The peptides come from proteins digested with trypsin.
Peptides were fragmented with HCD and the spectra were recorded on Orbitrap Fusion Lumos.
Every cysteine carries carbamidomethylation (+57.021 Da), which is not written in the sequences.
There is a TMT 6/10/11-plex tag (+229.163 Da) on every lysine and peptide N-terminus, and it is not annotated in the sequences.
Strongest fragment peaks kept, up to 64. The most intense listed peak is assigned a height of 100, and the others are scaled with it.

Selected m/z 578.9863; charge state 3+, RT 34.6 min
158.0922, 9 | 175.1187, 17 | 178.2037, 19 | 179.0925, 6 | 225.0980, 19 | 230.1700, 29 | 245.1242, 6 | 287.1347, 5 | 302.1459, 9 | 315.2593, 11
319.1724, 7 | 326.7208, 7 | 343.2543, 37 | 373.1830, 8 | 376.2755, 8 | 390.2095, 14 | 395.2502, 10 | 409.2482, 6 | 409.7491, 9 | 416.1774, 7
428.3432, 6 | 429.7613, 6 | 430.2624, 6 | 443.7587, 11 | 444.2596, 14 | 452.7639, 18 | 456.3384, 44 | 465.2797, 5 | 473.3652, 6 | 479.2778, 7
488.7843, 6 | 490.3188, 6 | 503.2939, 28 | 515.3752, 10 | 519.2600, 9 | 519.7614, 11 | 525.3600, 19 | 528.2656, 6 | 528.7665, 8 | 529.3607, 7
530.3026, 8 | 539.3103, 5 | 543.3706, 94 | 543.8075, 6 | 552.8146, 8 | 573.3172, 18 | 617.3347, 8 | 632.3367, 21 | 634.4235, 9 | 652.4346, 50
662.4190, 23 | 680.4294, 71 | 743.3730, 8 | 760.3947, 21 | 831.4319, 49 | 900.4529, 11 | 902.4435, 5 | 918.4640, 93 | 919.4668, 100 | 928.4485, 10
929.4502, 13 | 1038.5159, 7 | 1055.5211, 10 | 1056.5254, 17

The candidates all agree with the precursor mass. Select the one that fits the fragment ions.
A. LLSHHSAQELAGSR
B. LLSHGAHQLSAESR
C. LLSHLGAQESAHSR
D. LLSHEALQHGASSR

Choice A (LLSHHSAQELAGSR). Matched b and y ion counts: 16 for A, 7 for B, 7 for C and 7 for D.

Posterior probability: 99%
Matched peaks:
y1-NH3 158.09
y1 175.12
int SH 225.10
intact tag 230.17
y2-NH3 245.12
int SAQ 287.13
y3-NH3 302.15
a1 315.26
y3 319.17
b1 343.25
y4-NH3 373.18
y4 390.21
b5²⁺ 409.25
int SAQE 416.18
a2 428.34
b6-H2O²⁺ 443.76
b6²⁺ 452.76
b2 456.34
b7-H2O²⁺ 479.28
y5 503.29
a3 515.38
y10-H2O²⁺ 519.26
y10-H2O²⁺ 13C 519.76
b3-H2O 525.36
y10²⁺ 528.27
y10²⁺ 13C 528.77
b3 543.37
y6 632.34
a4 652.43
b4-H2O 662.42
b4 680.43
y7-NH3 743.37
y7 760.39
y8 831.43
y9-H2O 900.45
y9 918.46
y9 13C 919.47
y10 1055.52